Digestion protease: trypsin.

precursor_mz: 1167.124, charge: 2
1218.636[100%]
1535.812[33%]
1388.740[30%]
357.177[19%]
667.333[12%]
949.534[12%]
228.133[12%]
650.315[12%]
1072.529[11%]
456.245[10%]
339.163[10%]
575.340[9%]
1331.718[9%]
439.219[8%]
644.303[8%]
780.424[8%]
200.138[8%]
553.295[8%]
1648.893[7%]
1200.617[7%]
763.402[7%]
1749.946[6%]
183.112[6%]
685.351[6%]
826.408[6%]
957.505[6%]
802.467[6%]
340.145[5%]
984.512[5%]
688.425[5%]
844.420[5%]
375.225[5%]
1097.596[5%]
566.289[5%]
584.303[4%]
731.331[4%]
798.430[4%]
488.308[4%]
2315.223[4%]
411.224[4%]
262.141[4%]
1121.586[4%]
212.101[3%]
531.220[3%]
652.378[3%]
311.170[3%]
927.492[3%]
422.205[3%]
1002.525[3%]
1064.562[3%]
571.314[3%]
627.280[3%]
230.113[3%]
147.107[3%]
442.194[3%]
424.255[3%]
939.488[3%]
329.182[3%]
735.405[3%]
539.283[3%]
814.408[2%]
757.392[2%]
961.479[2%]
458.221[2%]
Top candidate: QVEVQTIFGLPGDFNLSLLDK
Confidence in the match: 99%
Runners-up: none
Elemental formula: C107H169N25O33 | Theoretical neutral mass: 2332.2315 Da | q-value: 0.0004 | Neutral mass: 2332.233 Da | Residues whose order the peaks leave open: Q1-V2, D20-K21
Fragment annotation: 262.14 = y(2), 375.23 = y(3), 488.31 = y(4), 575.34 = y(5), 688.43 = y(6), 802.47 = y(7), 949.53 = y(8), 1064.56 = y(9), 1121.59 = y(10), 1218.64 = y(11), 1331.72 = y(12), 1388.74 = y(13), 1535.81 = y(14), 1648.89 = y(15), 1749.95 = y(16), 228.13 = b(2), 357.18 = b(3), 456.25 = b(4), 584.30 = b(5), 685.35 = b(6), 798.43 = b(7), 1002.53 = b(9), 1200.62 = y(11)-H2O, 339.16 = b(3)-H2O, 439.22 = b(4)-NH3, 566.29 = b(5)-H2O, 780.42 = b(7)-H2O, 927.49 = b(8)-H2O, 984.51 = b(9)-H2O, 1097.60 = b(10)-H2O, 200.14 = a(2), 329.18 = a(3), 212.10 = internal-QT-H2O, 230.11 = internal-QT, 531.22 = internal-PGDFN, 644.30 = internal-PGDFNL